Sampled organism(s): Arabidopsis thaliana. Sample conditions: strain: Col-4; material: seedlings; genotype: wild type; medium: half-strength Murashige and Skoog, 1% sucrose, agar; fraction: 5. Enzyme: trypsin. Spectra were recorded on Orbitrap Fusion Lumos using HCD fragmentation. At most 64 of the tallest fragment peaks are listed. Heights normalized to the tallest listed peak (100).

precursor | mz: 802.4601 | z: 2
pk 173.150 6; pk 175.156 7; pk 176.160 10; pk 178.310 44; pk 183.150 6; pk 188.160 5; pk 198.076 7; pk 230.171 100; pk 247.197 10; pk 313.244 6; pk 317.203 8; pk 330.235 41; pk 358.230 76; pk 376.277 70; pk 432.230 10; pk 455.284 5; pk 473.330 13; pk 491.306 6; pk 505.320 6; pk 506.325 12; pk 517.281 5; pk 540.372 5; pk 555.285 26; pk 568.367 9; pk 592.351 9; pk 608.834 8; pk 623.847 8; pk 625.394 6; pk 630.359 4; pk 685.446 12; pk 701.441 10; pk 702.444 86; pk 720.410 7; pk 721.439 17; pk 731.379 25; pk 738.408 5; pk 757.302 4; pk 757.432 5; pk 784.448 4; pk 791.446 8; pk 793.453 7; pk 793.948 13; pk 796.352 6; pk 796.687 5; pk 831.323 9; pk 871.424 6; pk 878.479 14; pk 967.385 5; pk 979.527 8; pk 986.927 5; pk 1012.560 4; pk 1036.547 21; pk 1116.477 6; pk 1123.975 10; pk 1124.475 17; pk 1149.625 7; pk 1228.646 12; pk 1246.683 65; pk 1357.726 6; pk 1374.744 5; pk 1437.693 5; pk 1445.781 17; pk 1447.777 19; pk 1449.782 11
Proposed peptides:
* (tmt)-QPIGTSAQTDK(tmt) (99%)
Mods: a TMT 6/10/11-plex tag on the N-terminus and a TMT 6/10/11-plex tag on K11 | Theoretical neutral mass: 1602.8983 Da | Precursor error: +4.6 ppm | Intensity explained: 50% | Protein match: Aquaporin PIP1-3 (PIP1-3, Q08733) | Residues: 19-29 | Organism: Arabidopsis thaliana | Neutral mass: 1602.906 Da | Order not shown by the fragments: none
Matched peaks: 230.171 [cleaved tag], 330.235 [a1+], 358.230 [b1+], 376.277 [y1+], 455.284 [b2+], 491.306 [y2+], 540.372 [a3+], 568.367 [b3+], 592.351 [y3+], 623.847 [y10++], 625.394 [b4+], 720.410 [y4+], 791.446 [y5+], 793.453 [p-H2O++], 793.948 [p-NH3++], 878.479 [y6+], 979.527 [y7+], 1012.560 [b8+], 1036.547 [y8+], 1149.625 [y9+], 1228.646 [b10+], 1246.683 [y10+]